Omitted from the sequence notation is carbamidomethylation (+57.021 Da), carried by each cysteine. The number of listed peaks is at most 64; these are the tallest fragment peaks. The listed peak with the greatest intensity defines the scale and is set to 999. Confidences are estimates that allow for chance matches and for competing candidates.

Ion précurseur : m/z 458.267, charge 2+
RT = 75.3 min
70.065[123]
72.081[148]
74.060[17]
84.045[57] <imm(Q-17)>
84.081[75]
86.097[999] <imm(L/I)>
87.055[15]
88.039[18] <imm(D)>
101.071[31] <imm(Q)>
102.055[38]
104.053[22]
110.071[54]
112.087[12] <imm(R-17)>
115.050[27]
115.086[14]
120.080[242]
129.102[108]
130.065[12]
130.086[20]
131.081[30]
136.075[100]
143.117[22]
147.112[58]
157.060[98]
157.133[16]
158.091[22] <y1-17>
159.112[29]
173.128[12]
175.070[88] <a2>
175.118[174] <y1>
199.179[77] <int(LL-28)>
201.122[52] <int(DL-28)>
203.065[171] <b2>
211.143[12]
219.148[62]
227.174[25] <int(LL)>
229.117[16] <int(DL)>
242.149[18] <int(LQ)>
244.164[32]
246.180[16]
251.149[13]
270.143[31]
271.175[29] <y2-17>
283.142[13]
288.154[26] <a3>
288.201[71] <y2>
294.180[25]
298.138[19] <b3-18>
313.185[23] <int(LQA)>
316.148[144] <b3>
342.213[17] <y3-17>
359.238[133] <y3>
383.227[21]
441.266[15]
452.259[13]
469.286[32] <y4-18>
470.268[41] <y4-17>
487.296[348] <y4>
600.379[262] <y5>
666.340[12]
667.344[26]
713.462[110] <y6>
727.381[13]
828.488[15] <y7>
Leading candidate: SDLLQAIR, 99%
Chemical formula: C39H70N12O13
Cleavages seen: 7 of 7
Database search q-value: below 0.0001
Protein match: Wiskott-Aldrich syndrome protein family member (WASF2, A0A671UCB4)
Organism: Sparus aurata
Stretches of unproven order: none

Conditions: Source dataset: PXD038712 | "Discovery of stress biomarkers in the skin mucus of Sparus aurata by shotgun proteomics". Organism(s): Sparus aurata. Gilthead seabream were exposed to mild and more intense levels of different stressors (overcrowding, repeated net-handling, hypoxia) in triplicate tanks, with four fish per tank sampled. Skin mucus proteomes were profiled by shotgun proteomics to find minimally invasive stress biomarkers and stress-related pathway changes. The peptides come from proteins digested with trypsin. These spectra were measured on Q Exactive.